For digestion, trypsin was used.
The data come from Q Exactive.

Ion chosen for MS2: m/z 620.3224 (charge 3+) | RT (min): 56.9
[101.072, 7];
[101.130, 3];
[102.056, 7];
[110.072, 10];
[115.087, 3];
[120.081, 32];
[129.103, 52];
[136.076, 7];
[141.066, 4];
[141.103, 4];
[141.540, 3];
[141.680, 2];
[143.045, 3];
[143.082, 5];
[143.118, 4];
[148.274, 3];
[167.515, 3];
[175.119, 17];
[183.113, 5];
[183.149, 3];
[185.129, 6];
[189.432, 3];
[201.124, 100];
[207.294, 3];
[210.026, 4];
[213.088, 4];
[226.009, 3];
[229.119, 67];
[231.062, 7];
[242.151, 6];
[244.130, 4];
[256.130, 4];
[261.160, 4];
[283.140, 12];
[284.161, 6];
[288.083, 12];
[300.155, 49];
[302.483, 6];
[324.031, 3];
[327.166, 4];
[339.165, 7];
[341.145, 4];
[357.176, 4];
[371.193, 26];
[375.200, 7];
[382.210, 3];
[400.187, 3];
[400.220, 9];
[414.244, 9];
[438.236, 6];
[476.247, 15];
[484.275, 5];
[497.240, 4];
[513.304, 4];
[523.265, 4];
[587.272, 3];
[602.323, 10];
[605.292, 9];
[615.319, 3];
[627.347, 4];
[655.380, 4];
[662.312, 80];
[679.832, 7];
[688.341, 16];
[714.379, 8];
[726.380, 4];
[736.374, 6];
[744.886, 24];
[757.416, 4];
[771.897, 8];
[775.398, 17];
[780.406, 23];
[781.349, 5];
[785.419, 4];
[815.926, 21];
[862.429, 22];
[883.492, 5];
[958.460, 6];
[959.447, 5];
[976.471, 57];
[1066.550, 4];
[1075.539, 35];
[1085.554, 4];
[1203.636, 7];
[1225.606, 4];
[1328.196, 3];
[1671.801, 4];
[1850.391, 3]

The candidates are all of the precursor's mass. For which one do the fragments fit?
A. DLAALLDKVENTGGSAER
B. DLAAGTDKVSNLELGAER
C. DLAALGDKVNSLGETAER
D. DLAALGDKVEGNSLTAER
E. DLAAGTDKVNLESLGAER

DLAALGDKVNSLGETAER, listed as C. Series b and y, matched ions: 11 for A, 9 for B, 20 for C, 16 for D and 9 for E.

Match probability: 99%
Annotation:
201.124	a2
662.312	y6
229.119	b2
976.471	y9
300.155	b3
1075.539	y10
371.193	b4
744.886	y14++
780.406	y15++
862.429	y8
815.926	y16++
175.119	y1
775.398	y7
688.341	y13++
476.247	y4
602.323	y11++
400.220	GDKV internal
605.292	y5
771.897	y15-NH3++
1203.636	y11
102.056	imm(E)
679.832	y13-NH3++
375.200	y3
242.151	ALG internal
736.374	y14-NH3++
958.460	y9-H2O
185.129	LA internal
143.082	AA internal
959.447	y9-NH3
484.275	b5
883.492	b9
244.130	DK internal
357.176	ALGD internal
1066.550	b11-H2O
115.087	AA-CO internal